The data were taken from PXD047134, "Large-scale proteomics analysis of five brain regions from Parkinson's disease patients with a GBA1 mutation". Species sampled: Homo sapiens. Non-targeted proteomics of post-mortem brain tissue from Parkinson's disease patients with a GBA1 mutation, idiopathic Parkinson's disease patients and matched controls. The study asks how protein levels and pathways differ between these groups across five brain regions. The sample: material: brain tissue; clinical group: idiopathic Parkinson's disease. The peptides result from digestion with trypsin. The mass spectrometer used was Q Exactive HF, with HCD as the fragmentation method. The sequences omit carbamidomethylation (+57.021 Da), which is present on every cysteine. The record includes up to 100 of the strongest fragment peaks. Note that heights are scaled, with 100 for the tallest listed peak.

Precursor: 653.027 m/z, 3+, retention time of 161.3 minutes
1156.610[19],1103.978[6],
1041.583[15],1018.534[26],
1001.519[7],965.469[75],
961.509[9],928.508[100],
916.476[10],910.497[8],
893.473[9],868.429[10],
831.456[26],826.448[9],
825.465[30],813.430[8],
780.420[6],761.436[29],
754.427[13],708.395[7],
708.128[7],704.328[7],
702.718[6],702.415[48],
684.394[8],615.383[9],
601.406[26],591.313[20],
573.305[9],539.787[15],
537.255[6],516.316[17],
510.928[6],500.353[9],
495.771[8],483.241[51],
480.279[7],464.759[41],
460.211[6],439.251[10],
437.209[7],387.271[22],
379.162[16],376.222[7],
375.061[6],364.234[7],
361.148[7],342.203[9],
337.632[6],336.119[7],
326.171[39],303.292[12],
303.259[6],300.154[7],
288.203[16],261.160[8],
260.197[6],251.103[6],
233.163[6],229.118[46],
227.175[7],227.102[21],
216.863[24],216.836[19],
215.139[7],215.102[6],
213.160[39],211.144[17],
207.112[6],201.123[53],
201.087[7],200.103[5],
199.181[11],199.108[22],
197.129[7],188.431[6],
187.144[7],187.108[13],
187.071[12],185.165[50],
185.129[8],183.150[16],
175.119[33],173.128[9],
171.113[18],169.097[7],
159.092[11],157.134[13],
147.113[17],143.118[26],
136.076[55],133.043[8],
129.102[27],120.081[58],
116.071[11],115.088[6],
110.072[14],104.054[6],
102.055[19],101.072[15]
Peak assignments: y1 +R 175.12, y2 +I 288.20, y3 +V 387.27, y4 +E 516.32, y5 +V 615.38, y6 +S 702.42, y7 +E 831.46, y8 +P 928.51, y8++ 464.76, y10 +DL 1156.61, b2 +LV 213.16, b3 +Y 376.22, b5 +SQ 591.31, b8 +PLD 916.48, y8-H2O 910.50, b5-H2O 573.31, a2 185.17, internal-PLD 326.17, internal-LDL 342.20, internal-YSQ-H2O 361.15, internal-YSQ 379.16, imm(Q) 101.07, imm(E) 102.06, imm(Y) 136.08
Proposed peptides:
1) LVYSQPLDLPESVEVIR [very strong]
PTMs: none
Elemental formula: C89H145N21O28
Calculated monoisotopic mass: 1956.0568 Da
Matched intensity: 37%
Neutral mass: 1956.059 Da
Stretches of unproven order: L1-V2, S4-Q5, P6-L7